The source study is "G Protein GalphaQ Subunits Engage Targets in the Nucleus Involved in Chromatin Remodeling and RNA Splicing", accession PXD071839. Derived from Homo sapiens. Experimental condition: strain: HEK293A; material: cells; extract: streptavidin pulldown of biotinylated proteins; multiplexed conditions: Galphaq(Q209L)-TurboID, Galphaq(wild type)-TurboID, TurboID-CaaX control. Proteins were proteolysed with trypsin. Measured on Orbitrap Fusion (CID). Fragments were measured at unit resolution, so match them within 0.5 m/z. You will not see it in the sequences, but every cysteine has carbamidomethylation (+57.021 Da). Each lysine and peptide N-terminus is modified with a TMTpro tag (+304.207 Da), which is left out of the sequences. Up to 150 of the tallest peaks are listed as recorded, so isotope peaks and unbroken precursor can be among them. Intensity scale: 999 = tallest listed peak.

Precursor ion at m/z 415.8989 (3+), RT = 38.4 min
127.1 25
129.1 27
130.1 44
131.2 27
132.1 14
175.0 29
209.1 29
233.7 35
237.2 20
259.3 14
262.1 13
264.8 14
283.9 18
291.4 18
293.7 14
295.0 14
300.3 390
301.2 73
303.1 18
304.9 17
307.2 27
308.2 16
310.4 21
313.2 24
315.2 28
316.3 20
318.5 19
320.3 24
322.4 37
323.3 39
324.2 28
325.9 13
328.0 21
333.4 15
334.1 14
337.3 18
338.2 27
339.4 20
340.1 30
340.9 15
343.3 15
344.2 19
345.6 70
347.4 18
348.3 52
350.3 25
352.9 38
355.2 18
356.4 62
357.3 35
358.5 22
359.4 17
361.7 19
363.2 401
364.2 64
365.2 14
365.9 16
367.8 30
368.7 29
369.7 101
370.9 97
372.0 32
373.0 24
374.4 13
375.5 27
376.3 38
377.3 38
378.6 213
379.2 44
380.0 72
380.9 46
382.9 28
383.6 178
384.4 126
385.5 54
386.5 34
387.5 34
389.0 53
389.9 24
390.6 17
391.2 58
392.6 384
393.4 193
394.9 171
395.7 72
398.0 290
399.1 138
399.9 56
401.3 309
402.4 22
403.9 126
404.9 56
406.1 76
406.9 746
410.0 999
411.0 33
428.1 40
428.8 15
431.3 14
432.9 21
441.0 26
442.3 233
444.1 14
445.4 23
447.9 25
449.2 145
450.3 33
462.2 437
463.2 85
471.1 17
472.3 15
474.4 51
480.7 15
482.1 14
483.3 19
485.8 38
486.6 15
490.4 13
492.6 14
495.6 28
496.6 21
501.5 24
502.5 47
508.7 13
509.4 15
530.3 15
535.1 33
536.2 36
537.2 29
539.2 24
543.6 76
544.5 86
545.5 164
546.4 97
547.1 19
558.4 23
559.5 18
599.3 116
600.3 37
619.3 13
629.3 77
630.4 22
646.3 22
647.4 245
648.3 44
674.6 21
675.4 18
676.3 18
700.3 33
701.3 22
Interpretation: SGPTHVSTR
Assignment confidence: very high, 99%
Other candidates: -
PTMs: only the fixed ones; Molecular formula: C46[13C]7H89N15[15N]2O17; Explained intensity: 37%; Cleavages seen: 4 of 8; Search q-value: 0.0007; Source protein: Chromatin assembly factor 1 subunit A (CHAF1A, Q13111); Taxon: Homo sapiens; Measured neutral mass: 1244.675 Da
Annotation: y3 at 363.2, y4 at 462.2, y5 at 599.3, y5(2+) at 300.3, b2 at 449.2, b4 at 647.4, b5(2+) at 392.6, b6(2+) at 442.3, b5-18(2+) at 383.6, p-18(3+) at 410.0, b2 13C at 450.3, y4 13C at 463.2, y5 13C at 600.3, b4 13C at 648.3